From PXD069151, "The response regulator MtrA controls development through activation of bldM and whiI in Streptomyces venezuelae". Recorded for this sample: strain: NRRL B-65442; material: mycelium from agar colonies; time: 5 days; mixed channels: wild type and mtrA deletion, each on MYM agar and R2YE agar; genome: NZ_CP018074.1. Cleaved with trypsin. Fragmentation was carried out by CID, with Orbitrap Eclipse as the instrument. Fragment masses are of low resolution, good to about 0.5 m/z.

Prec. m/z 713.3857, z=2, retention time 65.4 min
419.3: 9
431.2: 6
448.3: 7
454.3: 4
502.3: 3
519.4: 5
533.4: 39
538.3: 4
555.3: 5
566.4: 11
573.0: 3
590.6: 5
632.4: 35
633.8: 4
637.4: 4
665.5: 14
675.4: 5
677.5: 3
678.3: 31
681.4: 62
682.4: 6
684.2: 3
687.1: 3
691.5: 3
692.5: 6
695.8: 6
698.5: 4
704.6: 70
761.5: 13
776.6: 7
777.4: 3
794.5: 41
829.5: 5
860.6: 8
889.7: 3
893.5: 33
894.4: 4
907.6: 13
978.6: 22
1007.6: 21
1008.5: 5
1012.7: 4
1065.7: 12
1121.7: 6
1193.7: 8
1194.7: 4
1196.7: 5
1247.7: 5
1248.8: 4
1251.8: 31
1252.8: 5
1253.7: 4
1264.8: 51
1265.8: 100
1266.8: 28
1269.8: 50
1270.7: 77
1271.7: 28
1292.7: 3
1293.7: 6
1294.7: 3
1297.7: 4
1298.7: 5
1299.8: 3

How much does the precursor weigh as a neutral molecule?
Neutral mass: 1424.757 Da; formula: (m/z − 1.00728) × 2.

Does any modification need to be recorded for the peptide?
Yes, it has a TMTpro tag on the N-terminus.

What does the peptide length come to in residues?
Peptide length = 10 residues.

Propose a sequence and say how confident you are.
[+304.2071]-NFVELASGER (very high, 99%)

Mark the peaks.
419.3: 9 b1
431.2: 6 unknown
448.3: 7 y4
454.3: 4 unknown
502.3: 3 y5-NH3
519.4: 5 y5
533.4: 39 unknown
538.3: 4 a2
555.3: 5 unknown
566.4: 11 b2
573.0: 3 unknown
590.6: 5 unknown
632.4: 35 y6
633.8: 4 unknown
637.4: 4 a3
665.5: 14 b3
675.4: 5 unknown
677.5: 3 unknown
678.3: 31 unknown
681.4: 62 unknown
682.4: 6 unknown
684.2: 3 unknown
687.1: 3 unknown
691.5: 3 unknown
692.5: 6 unknown
695.8: 6 unknown
698.5: 4 unknown
704.6: 70 prec-H2O^2
761.5: 13 y7
776.6: 7 b4-H2O
777.4: 3 unknown
794.5: 41 b4
829.5: 5 unknown
860.6: 8 y8
889.7: 3 unknown
893.5: 33 unknown
894.4: 4 unknown
907.6: 13 b5
978.6: 22 b6
1007.6: 21 y9
1008.5: 5 y9+i
1012.7: 4 unknown
1065.7: 12 b7
1121.7: 6 unknown
1193.7: 8 unknown
1194.7: 4 unknown
1196.7: 5 unknown
1247.7: 5 unknown
1248.8: 4 unknown
1251.8: 31 b9
1252.8: 5 b9+i
1253.7: 4 unknown
1264.8: 51 unknown
1265.8: 100 unknown
1266.8: 28 unknown
1269.8: 50 unknown
1270.7: 77 unknown
1271.7: 28 unknown
1292.7: 3 unknown
1293.7: 6 unknown
1294.7: 3 unknown
1297.7: 4 unknown
1298.7: 5 unknown
1299.8: 3 unknown

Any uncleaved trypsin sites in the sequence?
No site was missed.